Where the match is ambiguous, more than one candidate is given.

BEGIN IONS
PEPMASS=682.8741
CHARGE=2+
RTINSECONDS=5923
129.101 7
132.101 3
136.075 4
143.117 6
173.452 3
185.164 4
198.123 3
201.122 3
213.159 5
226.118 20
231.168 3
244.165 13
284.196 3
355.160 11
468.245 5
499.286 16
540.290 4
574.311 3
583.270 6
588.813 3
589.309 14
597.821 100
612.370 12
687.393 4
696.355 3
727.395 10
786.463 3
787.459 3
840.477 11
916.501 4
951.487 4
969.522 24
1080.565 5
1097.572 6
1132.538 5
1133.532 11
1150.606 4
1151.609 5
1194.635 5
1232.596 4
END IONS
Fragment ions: y1-H2O+ 129.101 | a2+ 143.117 | internal-PQ-CO 198.123 | internal-PQ 226.118 | y2+ 244.165 | internal-PQE 355.160 | internal-LPQE 468.245 | y5+ 499.286 | y10-H2O++ 540.290 | internal-PQELD 583.270 | y11-H2O++ 588.813 | y11-NH3++ 589.309 | y11++ 597.821 | y6+ 612.370 | internal-PQELDL 696.355 | y7+ 727.395 | y8+ 840.477 | y9+ 969.522 | y10+ 1097.572 | y11+ 1194.635
Proposed peptides:
1. GLPQELDLPSAPK (99%)
Molecular formula: C61H101N15O20; Calculated monoisotopic mass: 1363.7347 Da; Bond coverage: 8 of 12; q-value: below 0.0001; From protein: Aspartate-semialdehyde dehydrogenase (asd, C0D089); Taxon: [Clostridium] asparagiforme; Precursor neutral mass: 1363.734 Da

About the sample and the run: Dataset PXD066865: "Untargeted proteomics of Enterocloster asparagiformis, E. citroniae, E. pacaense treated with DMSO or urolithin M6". The sample: material: cell lysate; treatment: vehicle (DMSO); time: 4 h. The protein sample was treated with trypsin for digestion. Data acquired on Orbitrap Fusion.